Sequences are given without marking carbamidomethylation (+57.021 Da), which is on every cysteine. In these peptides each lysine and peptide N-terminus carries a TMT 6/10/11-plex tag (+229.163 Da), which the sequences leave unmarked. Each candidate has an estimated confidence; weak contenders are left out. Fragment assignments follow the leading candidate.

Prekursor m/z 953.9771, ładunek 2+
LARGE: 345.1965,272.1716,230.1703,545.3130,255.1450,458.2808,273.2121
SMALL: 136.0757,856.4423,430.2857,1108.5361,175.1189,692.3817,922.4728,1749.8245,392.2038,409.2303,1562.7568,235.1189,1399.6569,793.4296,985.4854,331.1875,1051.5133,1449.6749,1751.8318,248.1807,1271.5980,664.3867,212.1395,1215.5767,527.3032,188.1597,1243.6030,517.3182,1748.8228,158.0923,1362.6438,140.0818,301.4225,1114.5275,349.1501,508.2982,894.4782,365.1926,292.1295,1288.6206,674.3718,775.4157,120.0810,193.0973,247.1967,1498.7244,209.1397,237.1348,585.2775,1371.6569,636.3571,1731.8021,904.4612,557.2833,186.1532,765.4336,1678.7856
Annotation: [(175.1189, "y1"), (272.1716, "y2"), (409.2303, "y3"), (508.2982, "y4"), (636.3571, "y5"), (856.4423, "y7"), (985.4854, "y8"), (1114.5275, "y9"), (1215.5767, "y10"), (1362.6438, "y11"), (1449.6749, "y12"), (1562.7568, "y13"), (345.1965, "b1"), (458.2808, "b2"), (545.3130, "b3"), (692.3817, "b4"), (793.4296, "b5"), (922.4728, "b6"), (1051.5133, "b7"), (1108.5361, "b8"), (1271.5980, "b9"), (1399.6569, "b10"), (1498.7244, "b11"), (158.0923, "y1-NH3"), (255.1450, "y2-NH3"), (392.2038, "y3-NH3"), (527.3032, "b3-H2O"), (674.3718, "b4-H2O"), (775.4157, "b5-H2O"), (904.4612, "b6-H2O"), (430.2857, "a2"), (517.3182, "a3"), (664.3867, "a4"), (765.4336, "a5"), (894.4782, "a6"), (1243.6030, "a9"), (1371.6569, "a10"), (209.1397, "int(VH-CO)"), (235.1189, "int(HP)"), (237.1348, "int(VH)"), (292.1295, "int(YQ)"), (349.1501, "int(GYQ)"), (365.1926, "int(QVH)"), (120.0810, "imm F"), (136.0757, "imm Y"), (230.1703, "cleaved tag")]
Peptide call: DLSFTEEGYQVHPR
How sure: high
Precursor error: -1.4 ppm | Bond coverage: 13 of 13 | Protein match: Glutamate receptor ionotropic, NMDA 2A (Grin2a, P35436) | Location: 347-360 | Taxon: Mus musculus | Order not fixed by the main ion series: none

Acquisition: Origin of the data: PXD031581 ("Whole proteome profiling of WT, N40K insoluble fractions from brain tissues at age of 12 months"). The sample was sourced from Mus musculus. Conditions of this sample: run type: fraction series; material: hippocampus; time: 12 months of age; extract: RIPA-insoluble fraction (8 M urea, 2% SDS); tmt mix: wild type and N40K transgenic; fraction: 33. Proteins were digested with trypsin. Fragmentation was carried out by HCD, with Q Exactive HF as the instrument.